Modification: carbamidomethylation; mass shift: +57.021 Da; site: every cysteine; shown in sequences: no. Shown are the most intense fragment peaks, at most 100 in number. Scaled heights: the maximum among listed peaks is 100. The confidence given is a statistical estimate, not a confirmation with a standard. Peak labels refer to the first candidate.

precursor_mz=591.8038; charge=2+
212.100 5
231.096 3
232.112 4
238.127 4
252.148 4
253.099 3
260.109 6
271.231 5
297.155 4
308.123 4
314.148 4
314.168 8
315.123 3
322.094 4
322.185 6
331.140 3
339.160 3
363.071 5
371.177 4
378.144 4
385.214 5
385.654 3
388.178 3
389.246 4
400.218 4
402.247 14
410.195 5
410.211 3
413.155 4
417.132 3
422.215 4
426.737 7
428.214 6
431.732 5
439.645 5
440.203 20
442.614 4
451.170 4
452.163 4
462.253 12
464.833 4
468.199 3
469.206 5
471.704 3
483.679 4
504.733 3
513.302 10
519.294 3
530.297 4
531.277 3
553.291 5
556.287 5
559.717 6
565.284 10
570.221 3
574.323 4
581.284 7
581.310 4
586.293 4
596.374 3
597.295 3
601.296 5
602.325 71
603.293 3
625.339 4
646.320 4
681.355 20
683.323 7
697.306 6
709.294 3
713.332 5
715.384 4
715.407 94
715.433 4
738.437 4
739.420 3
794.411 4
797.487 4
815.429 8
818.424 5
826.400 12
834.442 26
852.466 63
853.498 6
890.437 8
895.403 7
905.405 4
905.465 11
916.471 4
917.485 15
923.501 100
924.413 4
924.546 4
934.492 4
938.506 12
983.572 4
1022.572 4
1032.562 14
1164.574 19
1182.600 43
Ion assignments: a2+ (232.112) | b2+ (260.109) | LAE internal (314.168) | AHL internal (322.185) | b3+ (331.140) | y3-NH3+ (385.214) | y3+ (402.247) | y7++ (426.737) | LAEN internal (428.214) | a4+ (440.203) | y8++ (462.253) | b4+ (468.199) | a5+ (553.291) | b5+ (581.284) | y5+ (602.325) | y6+ (715.407) | y7+ (852.466) | b8+ (895.403) | y8+ (923.501) | y9+ (1022.572) | prec+ (1182.600)
Top candidate: CVAHLAENIR
Chance of being right: 0.99
Modifications: only the fixed ones
Theoretical neutral mass: 1181.5975 Da
Precursor mass error: -3.8 ppm
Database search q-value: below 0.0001
Protein: Complement factor H-like (LOC113064972, A0A6P6M6D8)
Residues: 396-405
Residues whose order the peaks leave open: A6-E7, I9-R10

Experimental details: Enzyme used for proteolysis: trypsin. Mass spectrometer used: timsTOF Pro.